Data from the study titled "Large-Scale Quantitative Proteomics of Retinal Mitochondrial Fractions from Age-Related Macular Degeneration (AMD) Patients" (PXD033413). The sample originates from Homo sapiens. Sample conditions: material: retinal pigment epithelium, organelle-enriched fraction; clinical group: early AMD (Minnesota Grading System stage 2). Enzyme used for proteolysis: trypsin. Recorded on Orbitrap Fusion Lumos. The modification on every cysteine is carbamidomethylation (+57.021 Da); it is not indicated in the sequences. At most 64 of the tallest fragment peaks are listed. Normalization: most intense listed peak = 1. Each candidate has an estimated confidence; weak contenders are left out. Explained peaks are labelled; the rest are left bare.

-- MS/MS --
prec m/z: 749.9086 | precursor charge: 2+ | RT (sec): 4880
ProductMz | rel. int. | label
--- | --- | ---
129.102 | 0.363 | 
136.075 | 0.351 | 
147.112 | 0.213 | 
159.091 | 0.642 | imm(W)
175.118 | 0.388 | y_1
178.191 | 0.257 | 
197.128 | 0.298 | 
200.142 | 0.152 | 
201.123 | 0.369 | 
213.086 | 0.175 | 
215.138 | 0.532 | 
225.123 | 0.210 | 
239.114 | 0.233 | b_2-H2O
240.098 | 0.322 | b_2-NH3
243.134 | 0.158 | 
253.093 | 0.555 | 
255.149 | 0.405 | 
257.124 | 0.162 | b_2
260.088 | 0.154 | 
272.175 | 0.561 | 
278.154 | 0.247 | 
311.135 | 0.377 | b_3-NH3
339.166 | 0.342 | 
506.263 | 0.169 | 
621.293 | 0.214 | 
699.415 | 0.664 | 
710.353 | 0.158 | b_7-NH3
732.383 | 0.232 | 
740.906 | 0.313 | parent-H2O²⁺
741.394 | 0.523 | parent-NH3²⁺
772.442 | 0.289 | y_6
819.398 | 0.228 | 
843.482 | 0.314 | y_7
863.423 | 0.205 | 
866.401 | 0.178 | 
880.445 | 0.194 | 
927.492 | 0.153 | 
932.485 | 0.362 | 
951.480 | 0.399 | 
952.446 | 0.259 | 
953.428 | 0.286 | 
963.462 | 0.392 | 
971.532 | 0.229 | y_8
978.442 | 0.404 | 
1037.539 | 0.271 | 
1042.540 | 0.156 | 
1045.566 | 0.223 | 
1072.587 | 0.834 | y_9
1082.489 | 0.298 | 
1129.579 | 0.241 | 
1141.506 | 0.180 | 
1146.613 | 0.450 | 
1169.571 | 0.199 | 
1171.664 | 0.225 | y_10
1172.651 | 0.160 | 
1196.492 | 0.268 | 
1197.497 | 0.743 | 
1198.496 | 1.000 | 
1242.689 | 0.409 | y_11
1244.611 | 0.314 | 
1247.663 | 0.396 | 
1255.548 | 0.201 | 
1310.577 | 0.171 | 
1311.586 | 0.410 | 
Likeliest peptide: QQAVTQAWAVLQR (prob. 99%)
Mods: none; Molecular formula: C66H107N21O19; Calculated monoisotopic mass: 1497.8052 Da; Precursor error: -1.7 ppm; Taxon: Homo sapiens; Measured neutral mass: 1497.803 Da; Order not shown by the fragments: W8-Q12
Apparently also in the isolation window: DHTTLLSEVMTPR [z=2] - b_2 (253.093); y_7 (819.398); y_8 (932.485); y_9 (1045.566); y_10 (1146.613); y_11 (1247.663)